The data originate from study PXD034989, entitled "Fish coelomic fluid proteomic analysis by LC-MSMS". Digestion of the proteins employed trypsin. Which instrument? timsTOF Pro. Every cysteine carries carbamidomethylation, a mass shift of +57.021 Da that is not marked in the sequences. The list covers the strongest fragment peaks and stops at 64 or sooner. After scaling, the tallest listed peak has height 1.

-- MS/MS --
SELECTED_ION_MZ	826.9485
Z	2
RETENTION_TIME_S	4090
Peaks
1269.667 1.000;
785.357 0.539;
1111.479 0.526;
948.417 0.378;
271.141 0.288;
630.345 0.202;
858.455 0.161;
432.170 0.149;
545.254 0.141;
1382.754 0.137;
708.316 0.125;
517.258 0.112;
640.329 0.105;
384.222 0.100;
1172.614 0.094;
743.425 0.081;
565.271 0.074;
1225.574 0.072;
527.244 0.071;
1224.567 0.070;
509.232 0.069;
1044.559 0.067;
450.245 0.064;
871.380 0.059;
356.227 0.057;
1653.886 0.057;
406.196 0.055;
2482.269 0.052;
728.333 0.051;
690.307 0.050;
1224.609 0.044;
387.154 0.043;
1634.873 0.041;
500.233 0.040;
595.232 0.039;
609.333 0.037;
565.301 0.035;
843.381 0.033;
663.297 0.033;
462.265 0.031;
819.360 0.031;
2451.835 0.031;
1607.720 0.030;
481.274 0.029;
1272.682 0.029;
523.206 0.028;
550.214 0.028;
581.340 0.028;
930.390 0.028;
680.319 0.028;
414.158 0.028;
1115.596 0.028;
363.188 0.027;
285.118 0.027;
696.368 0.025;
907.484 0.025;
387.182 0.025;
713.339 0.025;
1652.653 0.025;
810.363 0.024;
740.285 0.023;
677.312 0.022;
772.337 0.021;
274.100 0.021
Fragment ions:
363.188: y3 +SEK
630.345: y6 +PAV
743.425: y7 +L
858.455: y8 +D
1044.559: y10 +SV
1115.596: y11 +A
1172.614: y12 +G
1269.667: y13 +P
1382.754: y14 +L
271.141: b3 +GVN
384.222: b4 +L
481.274: b5 +P
609.333: b7 +GA
696.368: b8 +S
1272.682: b14-H2O
356.227: a4
581.340: a7
527.244: internal PGASVD
Suggested sequence: GVNLPGASVDLPAVSEK (firm)
Modifications: none | Chemical formula: C72H121N19O25 | Share of listed intensity explained: 41% | Bonds covered: 10 of 16 | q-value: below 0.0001